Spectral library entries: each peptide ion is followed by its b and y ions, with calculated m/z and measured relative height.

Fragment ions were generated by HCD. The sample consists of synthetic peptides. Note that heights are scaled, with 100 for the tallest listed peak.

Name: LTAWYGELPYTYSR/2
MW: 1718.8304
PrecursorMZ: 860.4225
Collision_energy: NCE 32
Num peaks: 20
175.12 4 y1
215.14 7 b2
262.15 5 y2
286.18 6 b3
425.21 5 y3
472.26 10 b4
526.26 5 y4
635.32 5 b5
689.33 3 y5
692.34 2 b6
786.38 76 y6
821.38 2 b7
899.46 32 y7
934.47 1 b8
1028.50 14 y8
1085.53 100 y9
1248.59 77 y10
1434.67 14 y11
1505.71 9 y12
1606.75 1 y13

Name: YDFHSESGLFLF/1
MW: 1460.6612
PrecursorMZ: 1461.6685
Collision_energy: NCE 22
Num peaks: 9
563.22 7 b4
650.26 10 b5
779.30 13 b6
866.33 16 b7
899.45 9 y8
923.35 12 b8
1036.44 66 b9
1183.51 100 b10
1296.59 98 b11

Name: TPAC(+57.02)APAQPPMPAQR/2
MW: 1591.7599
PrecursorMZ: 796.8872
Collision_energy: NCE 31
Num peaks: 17
175.12 2 y1
270.14 2 b3
430.18 3 b4
471.27 3 y4
501.21 7 b5
546.78 2 y10^2
582.30 1 y11^2
669.30 1 b7
699.36 2 y6
746.36 2 y14^2
796.41 100 y7
924.47 2 y8
995.51 2 y9
1092.56 23 y10
1163.60 5 y11
1323.63 2 y12
1394.67 2 y13

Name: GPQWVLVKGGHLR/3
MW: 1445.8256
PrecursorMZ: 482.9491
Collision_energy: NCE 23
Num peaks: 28
155.08 5 b2
175.12 1 y1
213.13 1 y3^2
241.65 1 y4^2
270.16 1 y5^2
283.14 2 b3
288.20 1 y2
334.20 4 y6^2
383.74 3 y7^2
425.26 1 y3
440.28 6 y8^2
469.22 1 b4
482.28 2 y4
483.28 100 b9^2
489.81 9 y9^2
539.30 4 y5
568.29 1 b5
580.32 1 b11^2
582.85 22 y10^2
636.86 1 b12^2
646.88 14 y11^2
667.40 1 y6
681.37 1 b6
695.41 1 y12^2
766.47 1 y7
780.44 1 b7
879.55 1 y8
978.62 1 y9

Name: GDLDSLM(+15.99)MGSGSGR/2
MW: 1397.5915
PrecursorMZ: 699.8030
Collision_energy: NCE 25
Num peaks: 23
173.06 3 b2
175.12 8 y1
232.14 11 y2
286.14 14 b3
319.17 5 y3
376.19 24 y4
401.17 21 b4
456.21 3 y9^2
463.23 22 y5
488.20 18 b5
520.25 79 y6
557.24 11 y11^2
601.28 20 b6
613.78 26 y12^2
651.29 78 y7
671.29 12 y13^2
748.32 14 b7
798.32 100 y8
879.36 9 b8
911.41 39 y9
998.44 63 y10
1023.41 4 b10
1113.47 46 y11

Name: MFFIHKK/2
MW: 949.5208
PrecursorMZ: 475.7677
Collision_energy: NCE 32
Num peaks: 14
147.11 11 y1
263.18 1 y4^2
275.21 22 y2
279.12 39 b2
336.71 9 y5^2
410.25 26 y6^2
412.27 50 y3
426.18 12 b3
525.35 31 y4
539.27 1 b4
672.42 100 y5
676.33 3 b5
804.42 2 b6
819.49 55 y6

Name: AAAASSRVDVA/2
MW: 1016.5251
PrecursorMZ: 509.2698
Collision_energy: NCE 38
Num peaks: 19
143.08 100 b2
189.12 7 y2
214.12 53 b3
285.16 5 b4
304.15 1 y3
308.16 1 b7^2
372.19 1 b5
402.71 1 y8^2
403.22 1 y4
559.32 4 y5
615.32 4 b7
646.35 16 y6
714.39 1 b8
733.38 71 y7
804.42 57 y8
829.42 24 b9
875.46 54 y9
928.48 1 b10
946.50 5 y10

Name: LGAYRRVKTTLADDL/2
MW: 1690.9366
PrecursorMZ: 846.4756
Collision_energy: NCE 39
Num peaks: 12
132.10 9 y1
171.11 31 b2
242.15 17 b3
247.13 8 y2
472.79 15 b8^2
561.31 14 b5
630.38 10 b11^2
665.90 12 b12^2
723.41 100 b13^2
780.93 67 b14^2
789.93 68 y14^2
816.48 29 b7

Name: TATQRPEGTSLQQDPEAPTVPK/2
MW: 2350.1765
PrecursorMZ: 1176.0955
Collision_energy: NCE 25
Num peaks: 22
244.17 42 y2
343.23 4 y3
541.33 34 y5
558.30 7 b5
612.37 21 y6
784.39 9 b7
784.40 9 y15^2
838.47 100 y8
870.41 3 b16^2
905.93 14 b17^2
942.46 3 b9
953.49 3 y9
1004.98 5 b19^2
1054.52 26 b20^2
1081.55 4 y10
1142.58 5 b11
1270.64 5 b12
1398.70 5 b13
1513.72 82 b14
1567.80 7 y15
1739.82 10 b16
1810.86 17 b17

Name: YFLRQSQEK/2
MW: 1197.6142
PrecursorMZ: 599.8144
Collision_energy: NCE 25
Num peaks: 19
147.11 66 y1
276.16 40 y2
311.14 37 b2
404.21 5 y3
424.22 5 b3
444.75 15 y7^2
462.24 6 b7^2
491.25 12 y4
518.28 28 y8^2
526.76 20 b8^2
580.32 16 b4
619.30 10 y5
708.38 10 b5
775.41 13 y6
795.41 18 b6
888.49 39 y7
923.47 79 b7
1035.56 6 y8
1052.52 100 b8

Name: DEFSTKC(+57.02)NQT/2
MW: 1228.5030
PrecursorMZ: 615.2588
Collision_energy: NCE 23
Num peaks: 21
120.07 10 y1
245.08 100 b2
248.12 9 y2
362.17 3 y3
392.15 36 b3
419.69 2 y7^2
479.18 14 b4
491.70 13 b8^2
493.22 49 y8^2
522.20 7 y4
555.73 73 b9^2
557.75 2 y9^2
580.22 7 b5
650.29 16 y5
708.32 4 b6
751.34 22 y6
838.37 52 y7
868.35 6 b7
982.39 15 b8
985.44 28 y8
1110.45 5 b9

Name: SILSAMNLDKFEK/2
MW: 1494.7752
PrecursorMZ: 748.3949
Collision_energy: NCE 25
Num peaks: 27
147.11 14 y1
201.12 50 b2
276.16 8 y2
314.21 18 b3
401.24 6 b4
423.22 10 y3
472.28 6 b5
548.28 5 y9^2
551.32 20 y4
591.79 28 y10^2
603.32 3 b6
648.34 100 y11^2
666.35 7 y5
675.34 2 b12^2
704.88 5 y12^2
717.36 3 b7
779.43 8 y6
830.44 5 b8
893.47 23 y7
945.47 6 b9
1024.51 33 y8
1073.57 2 b10
1095.55 24 y9
1182.58 56 y10
1220.63 6 b11
1295.67 30 y11
1349.68 13 b12

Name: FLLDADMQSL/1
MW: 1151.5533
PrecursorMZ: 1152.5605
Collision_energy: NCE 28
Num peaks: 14
132.10 3 y1
261.16 51 b2
347.19 22 y3
374.24 17 b3
478.23 9 y4
489.27 40 b4
560.31 25 b5
664.30 5 y6
675.33 100 b6
779.32 4 y7
806.38 46 b7
892.41 12 y8
934.43 36 b8
1021.47 22 b9